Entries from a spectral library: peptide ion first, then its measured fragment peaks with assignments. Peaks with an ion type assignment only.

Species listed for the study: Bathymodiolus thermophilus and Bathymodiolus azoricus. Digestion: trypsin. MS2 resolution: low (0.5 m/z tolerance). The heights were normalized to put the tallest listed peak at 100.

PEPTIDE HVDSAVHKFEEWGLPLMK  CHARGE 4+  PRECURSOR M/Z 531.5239
352.28	6	b3
422.82	6	y7^2
488.39	58	y4
489.58	100	b12^3
510.29	12	b5
546.29	33	b14^3
566.95	8	b10-H2O^2
576.11	15	b10^2
591.69	42	y15^3
601.34	11	y5
609.44	7	b6
640.62	30	b11^2
658.49	43	y6
689.80	12	y11^2
733.65	13	b12^2
758.24	26	y12^2
762.22	26	b13^2
818.43	12	b14^2
Match confidence: 0.99

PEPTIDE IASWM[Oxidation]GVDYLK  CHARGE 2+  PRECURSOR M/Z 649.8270
514.32	4	y8^2
538.37	10	y4
557.85	39	y9^2
605.26	7	b5
637.50	21	y5
638.42	7	y5 M+1
641.01	100	precursor-H2O^2
694.54	15	y6
761.37	8	b7
841.38	26	y7
858.51	5	b8-H2O
876.28	6	b8
1021.52	5	b9-H2O
1027.47	13	y8
1114.45	32	y9
1115.50	4	y9 M+1
1152.46	6	b10
Match confidence: 0.99

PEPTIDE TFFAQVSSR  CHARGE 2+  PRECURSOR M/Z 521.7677
221.16	28	a2
249.11	19	b2
262.23	12	y2
349.28	13	y3
396.28	7	b3
397.90	9	y7^2
448.36	16	y4
467.33	5	b4
576.29	17	y5
647.48	27	y6
694.46	14	b6
781.49	9	b7
794.46	100	y7
795.31	5	y7 M+1
Match confidence: 0.98

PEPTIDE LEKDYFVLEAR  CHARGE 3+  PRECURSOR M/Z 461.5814
244.61	15	y4^2
246.24	15	y2
294.35	12	y5^2
375.33	56	y3
376.40	4	y3 M+1
398.86	16	b6^2
448.28	50	b7^2
488.36	100	y4
489.42	9	y4 M+1
505.01	20	b8^2
571.11	14	y9^2
587.37	21	y5
588.46	4	y5 M+1
796.41	25	b6
797.44	5	b6 M+1
895.38	17	b7
896.44	4	b7 M+1
Match confidence: 0.99

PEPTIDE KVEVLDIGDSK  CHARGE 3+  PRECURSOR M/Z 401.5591
129.17	18	y1-H2O
234.18	37	y2
260.18	31	y5^2
285.12	23	b5^2
317.64	59	y6^2
342.59	24	b6^2
357.19	25	b3
406.26	21	y4
456.31	52	b4
485.42	23	b9^2
519.38	41	y5
569.40	34	b5
634.41	41	y6
684.48	100	b6
Match confidence: 0.99

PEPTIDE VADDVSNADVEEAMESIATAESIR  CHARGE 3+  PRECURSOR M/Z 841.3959
288.26	9	y2
375.33	24	y3
486.29	8	y4-H2O
500.24	13	b5
504.35	45	y4
505.38	12	y4 M+1
575.39	33	y5
576.42	7	y5 M+1
658.66	16	b13^2
676.46	43	y6
677.45	15	y6 M+1
723.78	6	b14^2
747.44	62	y7
748.48	21	y7 M+1
772.30	9	b8
788.50	10	b15^2
822.81	16	b16-H2O^2
860.64	6	y8
879.32	40	b17-H2O^2
887.56	6	b9
888.39	8	b17^2
924.16	65	b18^2
947.61	9	y9
965.42	6	b19-H2O^2
974.39	23	b19^2
986.45	11	b10
987.41	6	b10 M+1
1001.16	100	b20-H2O^2
1012.21	14	y19^2
1074.65	25	b21^2
1109.15	7	b22-H2O^2
1167.80	8	y22-H2O^2
1174.70	10	b23^2
1315.48	6	b13
Match confidence: 0.99